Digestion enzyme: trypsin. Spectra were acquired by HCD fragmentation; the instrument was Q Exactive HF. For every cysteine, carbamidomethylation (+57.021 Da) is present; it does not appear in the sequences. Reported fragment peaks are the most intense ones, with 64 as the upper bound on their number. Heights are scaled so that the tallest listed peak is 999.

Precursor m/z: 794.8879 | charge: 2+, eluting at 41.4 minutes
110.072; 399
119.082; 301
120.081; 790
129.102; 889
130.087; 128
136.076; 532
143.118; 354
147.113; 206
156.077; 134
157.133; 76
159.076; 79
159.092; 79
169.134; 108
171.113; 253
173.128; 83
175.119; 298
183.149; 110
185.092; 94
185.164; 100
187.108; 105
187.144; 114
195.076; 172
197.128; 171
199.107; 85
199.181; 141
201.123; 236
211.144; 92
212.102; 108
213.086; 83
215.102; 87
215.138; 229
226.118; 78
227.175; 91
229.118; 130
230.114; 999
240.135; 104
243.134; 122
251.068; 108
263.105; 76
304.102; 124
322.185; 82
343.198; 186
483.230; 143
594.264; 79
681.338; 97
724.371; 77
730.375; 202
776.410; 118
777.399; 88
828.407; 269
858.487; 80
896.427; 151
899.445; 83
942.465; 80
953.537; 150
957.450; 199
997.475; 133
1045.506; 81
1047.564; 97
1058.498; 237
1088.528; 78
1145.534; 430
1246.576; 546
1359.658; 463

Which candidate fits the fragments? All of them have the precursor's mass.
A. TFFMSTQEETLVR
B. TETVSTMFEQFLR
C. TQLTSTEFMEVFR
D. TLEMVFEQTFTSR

C - TQLTSTEFMEVFR. Counting the matched b and y ions gives 1 for A, 1 for B, 11 for C and 2 for D.

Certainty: confident, 99%
Peak identities: imm(F) = 120.08, y1 = 175.12, b2-H2O = 212.10, b2-NH3 = 213.09, b2 = 230.11, y2 = 322.19, b3 = 343.20, y5 = 681.34, y6 = 828.41, y7 = 957.45, y8 = 1058.50, y9 = 1145.53, y10 = 1246.58, y11 = 1359.66